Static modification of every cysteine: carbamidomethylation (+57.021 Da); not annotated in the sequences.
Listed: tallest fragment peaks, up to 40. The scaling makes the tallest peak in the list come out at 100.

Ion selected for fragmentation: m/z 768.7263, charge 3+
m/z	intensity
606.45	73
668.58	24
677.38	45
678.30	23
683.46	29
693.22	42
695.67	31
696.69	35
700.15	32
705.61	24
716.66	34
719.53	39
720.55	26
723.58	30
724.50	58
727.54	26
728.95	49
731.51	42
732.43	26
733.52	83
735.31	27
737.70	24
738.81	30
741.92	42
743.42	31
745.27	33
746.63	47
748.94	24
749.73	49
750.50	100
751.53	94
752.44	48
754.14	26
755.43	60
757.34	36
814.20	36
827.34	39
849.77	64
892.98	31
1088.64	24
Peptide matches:
* KQADLEKEELAEELASSLSGR isolated at M+1 [35%]
* something else [65%]
Precursor neutral mass: 2303.157 Da (M+1 peak)
Peak identities:
606.45	y6
677.38	y7
678.30	y7 13C
693.22	b12^2+
757.34	b13^2+
814.20	b14^2+
849.77	b15^2+
892.98	b16^2+

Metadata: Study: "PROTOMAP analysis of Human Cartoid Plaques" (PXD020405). Sample origin: Homo sapiens. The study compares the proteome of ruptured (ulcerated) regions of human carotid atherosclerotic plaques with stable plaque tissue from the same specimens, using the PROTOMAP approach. Sample details: material: carotid atherosclerotic plaque tissue; clinical group: carotid atherosclerosis; method: SDS-PAGE in-gel tryptic digest, label-free LC-MS/MS; fraction: gel band 2. Proteolysis: trypsin. Fragmented by CID. Fragment tolerance: 0.5 m/z.